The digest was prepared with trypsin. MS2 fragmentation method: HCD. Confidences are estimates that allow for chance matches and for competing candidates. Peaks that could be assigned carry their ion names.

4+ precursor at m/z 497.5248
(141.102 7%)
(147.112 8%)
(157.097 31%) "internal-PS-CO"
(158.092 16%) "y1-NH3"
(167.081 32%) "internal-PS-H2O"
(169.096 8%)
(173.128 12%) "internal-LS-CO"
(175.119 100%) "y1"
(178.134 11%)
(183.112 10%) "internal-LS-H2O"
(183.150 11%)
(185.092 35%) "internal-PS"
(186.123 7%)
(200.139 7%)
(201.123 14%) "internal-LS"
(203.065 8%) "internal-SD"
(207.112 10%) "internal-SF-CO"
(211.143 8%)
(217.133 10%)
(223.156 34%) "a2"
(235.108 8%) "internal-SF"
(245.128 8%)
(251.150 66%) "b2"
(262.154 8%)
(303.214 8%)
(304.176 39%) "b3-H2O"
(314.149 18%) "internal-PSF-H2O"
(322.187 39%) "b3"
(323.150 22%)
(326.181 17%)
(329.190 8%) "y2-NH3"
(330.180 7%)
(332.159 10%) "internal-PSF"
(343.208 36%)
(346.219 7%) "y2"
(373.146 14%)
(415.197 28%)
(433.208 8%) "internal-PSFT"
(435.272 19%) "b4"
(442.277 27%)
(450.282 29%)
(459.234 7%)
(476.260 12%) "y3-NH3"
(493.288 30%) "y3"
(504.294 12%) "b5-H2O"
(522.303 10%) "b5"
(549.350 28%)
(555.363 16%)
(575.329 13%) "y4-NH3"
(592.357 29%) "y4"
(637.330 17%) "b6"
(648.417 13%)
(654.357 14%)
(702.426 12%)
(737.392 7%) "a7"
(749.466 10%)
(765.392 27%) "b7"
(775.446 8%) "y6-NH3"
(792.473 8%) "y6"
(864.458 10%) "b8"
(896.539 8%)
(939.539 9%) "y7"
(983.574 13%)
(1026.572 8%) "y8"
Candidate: HLALSDQVPSFTVVFK(carb)R - 85%
Molecular formula: C91H143N25O25
Theoretical neutral mass: 1986.0687 Da
Mass error: +0.7 ppm
Bond coverage: 14 of 16